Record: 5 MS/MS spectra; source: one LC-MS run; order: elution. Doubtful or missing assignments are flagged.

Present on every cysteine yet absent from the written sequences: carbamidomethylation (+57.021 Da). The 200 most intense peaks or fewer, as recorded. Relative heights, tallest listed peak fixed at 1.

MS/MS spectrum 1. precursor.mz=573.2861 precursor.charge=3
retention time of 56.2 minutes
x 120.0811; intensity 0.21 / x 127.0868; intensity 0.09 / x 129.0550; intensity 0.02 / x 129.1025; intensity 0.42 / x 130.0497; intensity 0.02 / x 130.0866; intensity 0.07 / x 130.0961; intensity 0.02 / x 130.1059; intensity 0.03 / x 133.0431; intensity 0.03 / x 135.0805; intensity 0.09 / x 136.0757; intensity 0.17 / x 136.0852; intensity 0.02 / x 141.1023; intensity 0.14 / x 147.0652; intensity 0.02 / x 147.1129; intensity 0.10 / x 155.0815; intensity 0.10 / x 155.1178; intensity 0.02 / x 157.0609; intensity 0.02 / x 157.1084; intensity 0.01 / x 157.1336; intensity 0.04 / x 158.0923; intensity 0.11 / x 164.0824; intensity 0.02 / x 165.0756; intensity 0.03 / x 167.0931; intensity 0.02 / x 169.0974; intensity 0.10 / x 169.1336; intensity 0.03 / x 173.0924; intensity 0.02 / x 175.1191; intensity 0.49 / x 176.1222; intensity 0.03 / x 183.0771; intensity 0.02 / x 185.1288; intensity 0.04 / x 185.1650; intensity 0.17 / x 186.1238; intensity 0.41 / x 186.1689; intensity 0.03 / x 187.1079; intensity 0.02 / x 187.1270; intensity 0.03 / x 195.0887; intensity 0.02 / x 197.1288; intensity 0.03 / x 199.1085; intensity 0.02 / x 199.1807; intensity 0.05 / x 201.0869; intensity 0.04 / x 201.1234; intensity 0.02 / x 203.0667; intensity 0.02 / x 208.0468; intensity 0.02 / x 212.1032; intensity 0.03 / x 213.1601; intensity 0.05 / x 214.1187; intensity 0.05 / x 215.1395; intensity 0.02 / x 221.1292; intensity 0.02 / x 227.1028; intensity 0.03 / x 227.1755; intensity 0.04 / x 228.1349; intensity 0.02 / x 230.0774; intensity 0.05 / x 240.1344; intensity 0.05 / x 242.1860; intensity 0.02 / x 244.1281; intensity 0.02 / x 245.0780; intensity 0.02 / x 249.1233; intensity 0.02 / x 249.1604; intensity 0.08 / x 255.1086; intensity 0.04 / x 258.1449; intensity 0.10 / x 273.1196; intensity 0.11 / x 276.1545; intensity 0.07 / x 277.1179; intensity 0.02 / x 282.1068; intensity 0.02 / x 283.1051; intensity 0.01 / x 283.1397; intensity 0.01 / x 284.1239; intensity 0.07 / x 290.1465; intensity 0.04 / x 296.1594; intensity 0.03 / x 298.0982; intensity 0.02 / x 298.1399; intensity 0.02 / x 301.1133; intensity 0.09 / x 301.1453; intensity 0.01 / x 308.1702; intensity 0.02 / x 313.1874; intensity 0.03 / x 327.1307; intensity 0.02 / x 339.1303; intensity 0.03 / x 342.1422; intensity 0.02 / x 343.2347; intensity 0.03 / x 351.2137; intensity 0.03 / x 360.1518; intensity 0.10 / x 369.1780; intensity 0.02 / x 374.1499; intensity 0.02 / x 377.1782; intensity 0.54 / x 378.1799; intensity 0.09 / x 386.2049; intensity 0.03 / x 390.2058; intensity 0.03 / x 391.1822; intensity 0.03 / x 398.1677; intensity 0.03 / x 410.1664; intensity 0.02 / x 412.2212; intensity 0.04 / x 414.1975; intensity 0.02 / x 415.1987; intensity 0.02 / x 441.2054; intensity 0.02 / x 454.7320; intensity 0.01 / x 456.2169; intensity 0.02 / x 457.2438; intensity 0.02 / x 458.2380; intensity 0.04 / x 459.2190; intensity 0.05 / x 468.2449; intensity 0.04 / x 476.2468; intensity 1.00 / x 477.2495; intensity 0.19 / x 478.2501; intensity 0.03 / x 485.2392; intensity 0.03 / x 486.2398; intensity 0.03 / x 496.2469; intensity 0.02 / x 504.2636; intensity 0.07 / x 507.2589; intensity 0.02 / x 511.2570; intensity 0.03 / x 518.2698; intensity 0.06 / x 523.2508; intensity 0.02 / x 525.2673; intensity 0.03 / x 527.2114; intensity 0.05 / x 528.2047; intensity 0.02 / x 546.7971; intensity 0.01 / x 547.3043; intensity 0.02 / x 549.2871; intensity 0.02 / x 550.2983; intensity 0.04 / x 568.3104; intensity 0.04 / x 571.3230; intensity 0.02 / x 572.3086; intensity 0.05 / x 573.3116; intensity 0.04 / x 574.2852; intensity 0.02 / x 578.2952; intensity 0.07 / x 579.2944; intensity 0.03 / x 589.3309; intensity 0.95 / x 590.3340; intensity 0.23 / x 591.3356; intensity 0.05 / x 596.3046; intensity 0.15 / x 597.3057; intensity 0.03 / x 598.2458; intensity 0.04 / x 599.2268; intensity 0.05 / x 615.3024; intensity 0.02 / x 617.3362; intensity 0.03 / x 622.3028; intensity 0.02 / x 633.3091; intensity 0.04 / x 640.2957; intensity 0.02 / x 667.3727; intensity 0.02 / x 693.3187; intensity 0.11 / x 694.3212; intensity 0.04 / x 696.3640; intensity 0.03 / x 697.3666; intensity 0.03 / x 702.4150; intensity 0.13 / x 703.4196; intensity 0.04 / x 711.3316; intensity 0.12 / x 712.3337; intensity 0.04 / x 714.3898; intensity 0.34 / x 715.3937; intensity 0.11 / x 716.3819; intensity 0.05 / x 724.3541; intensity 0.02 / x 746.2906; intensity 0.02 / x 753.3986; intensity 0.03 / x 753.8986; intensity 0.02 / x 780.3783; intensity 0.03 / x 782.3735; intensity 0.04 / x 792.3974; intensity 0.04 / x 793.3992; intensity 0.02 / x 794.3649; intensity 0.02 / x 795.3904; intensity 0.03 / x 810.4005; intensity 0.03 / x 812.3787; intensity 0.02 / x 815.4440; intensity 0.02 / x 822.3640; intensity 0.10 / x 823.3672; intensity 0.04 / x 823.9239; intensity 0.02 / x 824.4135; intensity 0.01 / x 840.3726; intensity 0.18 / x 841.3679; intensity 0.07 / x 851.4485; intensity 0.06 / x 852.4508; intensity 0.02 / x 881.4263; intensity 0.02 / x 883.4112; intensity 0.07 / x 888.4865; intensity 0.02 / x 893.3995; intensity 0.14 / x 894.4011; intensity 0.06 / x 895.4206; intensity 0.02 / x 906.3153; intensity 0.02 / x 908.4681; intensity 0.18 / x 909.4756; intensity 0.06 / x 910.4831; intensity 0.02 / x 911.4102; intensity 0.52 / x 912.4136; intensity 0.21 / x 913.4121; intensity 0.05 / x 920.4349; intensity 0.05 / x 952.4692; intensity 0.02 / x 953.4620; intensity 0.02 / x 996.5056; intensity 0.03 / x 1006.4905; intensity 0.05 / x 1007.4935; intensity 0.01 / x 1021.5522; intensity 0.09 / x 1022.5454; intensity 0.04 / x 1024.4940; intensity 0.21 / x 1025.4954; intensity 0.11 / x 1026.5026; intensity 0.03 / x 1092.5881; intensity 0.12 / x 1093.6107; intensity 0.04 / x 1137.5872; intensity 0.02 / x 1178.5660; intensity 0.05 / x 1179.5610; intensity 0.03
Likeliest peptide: KPGEKPEATFELDEK
Confidence: 90%
Ions assigned: 147.11 (y1); 276.15 (y2); 391.18 (y3); 504.26 (y4); 633.31 (y5); 780.38 (y6); 881.43 (y7); 952.47 (y8); 1178.57 (y10); 795.39 (y14++); 412.22 (b4); 129.10 (y1-H2O); 130.09 (y1-NH3); 258.14 (y2-H2O); 374.15 (y3-NH3); 244.13 (y4-NH3++); 615.30 (y5-H2O); 120.08 (immonium F); 1179.56 (y10 M+1)

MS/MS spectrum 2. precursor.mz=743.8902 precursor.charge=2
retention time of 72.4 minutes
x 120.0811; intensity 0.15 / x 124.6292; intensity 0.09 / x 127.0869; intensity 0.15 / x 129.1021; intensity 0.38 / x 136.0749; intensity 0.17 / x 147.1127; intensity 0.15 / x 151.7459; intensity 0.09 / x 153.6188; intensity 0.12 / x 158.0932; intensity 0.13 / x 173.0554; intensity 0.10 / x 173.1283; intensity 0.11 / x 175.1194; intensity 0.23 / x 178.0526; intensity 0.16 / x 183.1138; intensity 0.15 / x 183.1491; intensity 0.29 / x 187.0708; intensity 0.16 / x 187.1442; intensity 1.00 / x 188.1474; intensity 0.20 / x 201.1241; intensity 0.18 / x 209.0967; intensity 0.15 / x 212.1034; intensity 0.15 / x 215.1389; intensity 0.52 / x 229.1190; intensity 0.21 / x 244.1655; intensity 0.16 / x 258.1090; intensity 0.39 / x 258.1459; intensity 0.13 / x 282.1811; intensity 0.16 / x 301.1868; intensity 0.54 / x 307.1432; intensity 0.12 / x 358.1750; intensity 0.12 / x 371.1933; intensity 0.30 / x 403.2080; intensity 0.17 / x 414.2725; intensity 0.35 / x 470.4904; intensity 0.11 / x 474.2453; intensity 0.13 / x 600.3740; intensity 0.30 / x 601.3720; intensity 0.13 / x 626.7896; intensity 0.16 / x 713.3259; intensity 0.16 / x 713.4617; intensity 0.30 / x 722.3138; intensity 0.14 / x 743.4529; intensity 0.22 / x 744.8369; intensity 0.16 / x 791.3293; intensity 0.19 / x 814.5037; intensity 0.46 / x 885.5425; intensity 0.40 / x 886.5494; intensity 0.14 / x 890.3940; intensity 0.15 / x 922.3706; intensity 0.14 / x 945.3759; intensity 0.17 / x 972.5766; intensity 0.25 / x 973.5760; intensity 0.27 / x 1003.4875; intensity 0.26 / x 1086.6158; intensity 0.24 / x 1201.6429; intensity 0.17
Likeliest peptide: GDLDNSATLSVIGPK
Confidence: 99%
Ions assigned: 147.11 (y1); 244.17 (y2); 301.19 (y3); 414.27 (y4); 600.37 (y6); 713.46 (y7); 814.50 (y8); 885.54 (y9); 972.58 (y10); 1086.62 (y11); 1201.64 (y12); 173.06 (b2); 129.10 (y1-H2O); 258.15 (a3); 601.37 (y6 M+1); 886.55 (y9 M+1); 973.58 (y10 M+1)

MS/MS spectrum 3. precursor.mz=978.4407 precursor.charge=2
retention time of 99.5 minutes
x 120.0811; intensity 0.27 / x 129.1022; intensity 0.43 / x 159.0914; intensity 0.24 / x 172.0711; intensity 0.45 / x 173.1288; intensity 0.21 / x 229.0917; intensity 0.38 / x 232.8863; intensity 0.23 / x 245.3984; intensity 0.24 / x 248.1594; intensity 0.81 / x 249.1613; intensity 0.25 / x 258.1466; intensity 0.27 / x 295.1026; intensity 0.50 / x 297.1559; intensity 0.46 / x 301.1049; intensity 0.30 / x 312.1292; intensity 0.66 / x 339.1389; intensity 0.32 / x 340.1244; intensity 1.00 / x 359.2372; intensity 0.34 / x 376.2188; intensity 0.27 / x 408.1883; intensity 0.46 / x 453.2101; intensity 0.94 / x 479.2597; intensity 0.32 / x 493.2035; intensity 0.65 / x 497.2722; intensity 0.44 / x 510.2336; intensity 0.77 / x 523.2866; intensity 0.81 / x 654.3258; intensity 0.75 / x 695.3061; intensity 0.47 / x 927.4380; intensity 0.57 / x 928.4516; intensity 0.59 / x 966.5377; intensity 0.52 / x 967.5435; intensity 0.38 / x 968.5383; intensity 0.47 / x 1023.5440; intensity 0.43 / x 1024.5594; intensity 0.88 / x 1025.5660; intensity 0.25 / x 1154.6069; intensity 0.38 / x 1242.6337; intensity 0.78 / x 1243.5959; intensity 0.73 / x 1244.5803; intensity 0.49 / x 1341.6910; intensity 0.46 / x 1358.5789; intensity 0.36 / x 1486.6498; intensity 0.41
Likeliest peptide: QGGNLGAN[Deamidated]GCVSWMFQTK
Confidence: 90%
Ions assigned: 248.16 (y2); 376.22 (y3); 523.29 (y4); 654.33 (y5); 927.44 (y7); 1358.58 (y11); 1486.65 (y13); 129.10 (y1-H2O); 339.14 (b4-H2O); 340.12 (b4-NH3); 453.21 (b5-NH3); 510.23 (b6-NH3); 695.31 (b8-H2O); 229.09 (internal GGN); 120.08 (immonium F); 159.09 (immonium W); 249.16 (y2 M+1)

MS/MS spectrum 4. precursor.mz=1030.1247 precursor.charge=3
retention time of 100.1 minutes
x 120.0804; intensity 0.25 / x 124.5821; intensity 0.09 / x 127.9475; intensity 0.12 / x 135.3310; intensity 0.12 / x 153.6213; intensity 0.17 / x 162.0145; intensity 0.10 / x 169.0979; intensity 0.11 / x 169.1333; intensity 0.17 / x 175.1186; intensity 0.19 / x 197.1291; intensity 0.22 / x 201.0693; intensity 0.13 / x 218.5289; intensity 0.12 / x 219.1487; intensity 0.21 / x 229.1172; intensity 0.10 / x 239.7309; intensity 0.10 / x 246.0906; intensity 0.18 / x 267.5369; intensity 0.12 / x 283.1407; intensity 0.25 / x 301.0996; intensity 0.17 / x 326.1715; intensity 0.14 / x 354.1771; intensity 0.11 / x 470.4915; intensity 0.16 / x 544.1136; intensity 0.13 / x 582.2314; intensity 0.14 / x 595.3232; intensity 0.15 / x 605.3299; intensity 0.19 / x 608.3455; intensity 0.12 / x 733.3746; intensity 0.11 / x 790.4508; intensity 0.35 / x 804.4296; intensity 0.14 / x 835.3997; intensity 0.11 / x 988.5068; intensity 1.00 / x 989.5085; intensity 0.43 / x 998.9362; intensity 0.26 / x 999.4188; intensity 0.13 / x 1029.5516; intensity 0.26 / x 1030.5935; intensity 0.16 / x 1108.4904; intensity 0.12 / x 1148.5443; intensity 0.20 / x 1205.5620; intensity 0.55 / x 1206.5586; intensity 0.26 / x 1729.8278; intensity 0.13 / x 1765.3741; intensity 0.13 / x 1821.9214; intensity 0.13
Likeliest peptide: MNPANAQKLM[Oxidation]N[Deamidated]FGMGCVGCPSAQSETLR picked at isotope +2
Confidence: 40%
Also possible: MNPAN[Deamidated]AQKLM[Oxidation]NFGMGCVGCPSAQSETLR picked at isotope +2 (prob. 30%); MNPANAQ[Deamidated]KLM[Oxidation]NFGMGCVGCPSAQSETLR picked at isotope +2 (prob. 10%)
Ions assigned (top candidate): 175.12 (y1); 605.33 (y5); 733.37 (y6); 804.43 (y7); 988.51 (y9); 1148.54 (y10); 1205.56 (y11); 246.09 (b2); 582.23 (b6-NH3); 283.14 (internal NPA); 354.18 (internal PANA); 120.08 (immonium F); 989.51 (y9 M+1); 1206.56 (y11 M+1)

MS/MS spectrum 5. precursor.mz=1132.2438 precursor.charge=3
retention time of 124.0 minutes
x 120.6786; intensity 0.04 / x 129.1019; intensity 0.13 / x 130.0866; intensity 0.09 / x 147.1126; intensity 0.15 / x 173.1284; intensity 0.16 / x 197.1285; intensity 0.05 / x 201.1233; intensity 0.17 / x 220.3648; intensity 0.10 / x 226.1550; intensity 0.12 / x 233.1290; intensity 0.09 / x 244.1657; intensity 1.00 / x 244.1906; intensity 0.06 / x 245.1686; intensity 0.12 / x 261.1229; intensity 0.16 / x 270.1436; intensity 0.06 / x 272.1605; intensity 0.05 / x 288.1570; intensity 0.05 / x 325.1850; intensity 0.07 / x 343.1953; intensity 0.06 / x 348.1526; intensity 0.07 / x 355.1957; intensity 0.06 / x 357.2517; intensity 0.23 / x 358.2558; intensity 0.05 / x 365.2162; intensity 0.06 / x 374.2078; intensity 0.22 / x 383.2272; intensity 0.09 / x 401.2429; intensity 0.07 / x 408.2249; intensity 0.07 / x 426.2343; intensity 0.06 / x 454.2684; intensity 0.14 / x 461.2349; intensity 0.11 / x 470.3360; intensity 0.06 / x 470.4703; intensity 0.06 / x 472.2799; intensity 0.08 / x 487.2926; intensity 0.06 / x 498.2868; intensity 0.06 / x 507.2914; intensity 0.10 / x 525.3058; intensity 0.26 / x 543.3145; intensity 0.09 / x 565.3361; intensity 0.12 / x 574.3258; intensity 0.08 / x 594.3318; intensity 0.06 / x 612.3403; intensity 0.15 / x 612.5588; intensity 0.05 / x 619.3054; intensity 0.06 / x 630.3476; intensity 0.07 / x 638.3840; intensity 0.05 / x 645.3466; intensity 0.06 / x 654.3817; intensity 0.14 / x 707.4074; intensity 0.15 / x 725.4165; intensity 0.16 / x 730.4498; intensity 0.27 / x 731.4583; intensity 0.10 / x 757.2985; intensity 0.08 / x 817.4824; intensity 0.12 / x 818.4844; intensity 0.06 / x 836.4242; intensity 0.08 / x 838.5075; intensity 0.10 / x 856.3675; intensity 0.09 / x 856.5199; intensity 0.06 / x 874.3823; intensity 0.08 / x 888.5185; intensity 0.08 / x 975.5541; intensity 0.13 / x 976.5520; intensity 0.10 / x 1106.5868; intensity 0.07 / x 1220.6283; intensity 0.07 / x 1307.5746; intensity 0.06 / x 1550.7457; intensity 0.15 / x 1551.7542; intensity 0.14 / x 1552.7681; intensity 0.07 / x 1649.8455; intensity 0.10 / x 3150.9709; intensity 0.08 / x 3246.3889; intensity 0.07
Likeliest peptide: TVSLAASLISNGDADTIVVGGSENM[Oxidation]SASPYLIPK picked at isotope +1
Confidence: 75%
Also possible: TVSLAASLISN[Deamidated]GDADTIVVGGSENM[Oxidation]SASPYLIPK (prob. 10%)
Ions assigned (top candidate): 147.11 (y1); 244.17 (y2); 357.25 (y3); 470.34 (y4); 730.45 (y6); 817.48 (y7); 888.52 (y8); 975.55 (y9); 201.12 (b2); 288.16 (b3); 401.24 (b4); 472.28 (b5); 543.31 (b6); 630.35 (b7); 856.52 (b9); 129.10 (y1-H2O); 130.09 (y1-NH3); 226.16 (y2-H2O); 270.14 (b3-H2O); 383.23 (b4-H2O); 454.27 (b5-H2O); 525.31 (b6-H2O); 612.34 (b7-H2O); 725.42 (b8-H2O); 838.51 (b9-H2O); 173.13 (a2); 233.13 (internal PY-CO); 261.12 (internal PY); 272.16 (internal SLA); 374.21 (internal PYL); 487.29 (internal PYLI); 245.17 (y2 M+1); 358.26 (y3 M+1); 731.46 (y6 M+1); 818.48 (y7 M+1); 976.55 (y9 M+1)

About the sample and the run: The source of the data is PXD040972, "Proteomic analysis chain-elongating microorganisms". The sample: organism: Clostridium kluyveri-dominated enrichment culture; material: cell pellet; medium: mineral medium. The proteins were cleaved with trypsin. Spectra from Q Exactive, fragmentation method HCD.